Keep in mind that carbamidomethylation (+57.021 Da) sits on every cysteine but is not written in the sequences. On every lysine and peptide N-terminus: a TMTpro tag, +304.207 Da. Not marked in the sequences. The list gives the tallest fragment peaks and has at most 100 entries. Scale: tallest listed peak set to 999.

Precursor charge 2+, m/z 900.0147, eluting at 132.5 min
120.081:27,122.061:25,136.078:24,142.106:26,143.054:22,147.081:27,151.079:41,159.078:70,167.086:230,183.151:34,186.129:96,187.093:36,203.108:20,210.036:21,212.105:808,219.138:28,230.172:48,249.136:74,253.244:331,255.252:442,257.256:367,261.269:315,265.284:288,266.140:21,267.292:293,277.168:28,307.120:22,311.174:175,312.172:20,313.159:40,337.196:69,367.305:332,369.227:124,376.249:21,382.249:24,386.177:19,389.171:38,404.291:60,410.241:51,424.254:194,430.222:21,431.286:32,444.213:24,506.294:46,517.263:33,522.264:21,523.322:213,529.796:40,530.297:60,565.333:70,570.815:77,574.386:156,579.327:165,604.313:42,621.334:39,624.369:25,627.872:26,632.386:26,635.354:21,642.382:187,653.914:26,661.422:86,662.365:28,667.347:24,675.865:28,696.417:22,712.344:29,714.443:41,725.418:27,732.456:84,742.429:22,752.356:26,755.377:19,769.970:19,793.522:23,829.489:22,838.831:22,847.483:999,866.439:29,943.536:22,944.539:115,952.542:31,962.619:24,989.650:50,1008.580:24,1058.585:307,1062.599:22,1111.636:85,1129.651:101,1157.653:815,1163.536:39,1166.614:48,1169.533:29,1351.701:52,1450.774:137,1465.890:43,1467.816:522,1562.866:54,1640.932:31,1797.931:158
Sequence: VAVSADPNVPNVIVT - 0.99
PTMs: only the fixed ones
Molecular formula: C74[13C]7H136N18[15N]2O25
Monoisotopic mass: 1798.0161 Da
Intensity explained: 43%
Cleavages seen: 10 of 14
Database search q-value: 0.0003
From protein: Rho GDP-dissociation inhibitor 1 (Arhgdia, G3GXB0)
Protein positions: 59-73
Residues whose order the peaks leave open: V1-V3, P10-N11, V14-T15
Fragment matches:
y2+: 219.138
y4+: 431.286
y6+: 642.382
y9+: 952.542
b3+: 574.386
b4+: 661.422
b5+: 732.456
b6+: 847.483
b7+: 944.539
b8+: 1058.585
b9+: 1157.653
b12+: 1467.816
y6-H2O+: 624.369
b5-H2O+: 714.443
b6-H2O+: 829.489
b11-NH3+: 1351.701
b12-NH3+: 1450.774
b13-H2O+: 1562.866
a9+: 1129.651
int. PNV: 311.174
int. VPNV: 410.241
int. PNVI: 424.254
int. PNVPN: 522.264
int. PNVIV: 523.322
int. PNVPNV: 621.334

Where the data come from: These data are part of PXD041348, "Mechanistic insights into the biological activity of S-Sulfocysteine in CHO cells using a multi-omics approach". organism=Cricetulus griseus. Proteins were cut into peptides with trypsin. The instrument used was timsTOF Pro.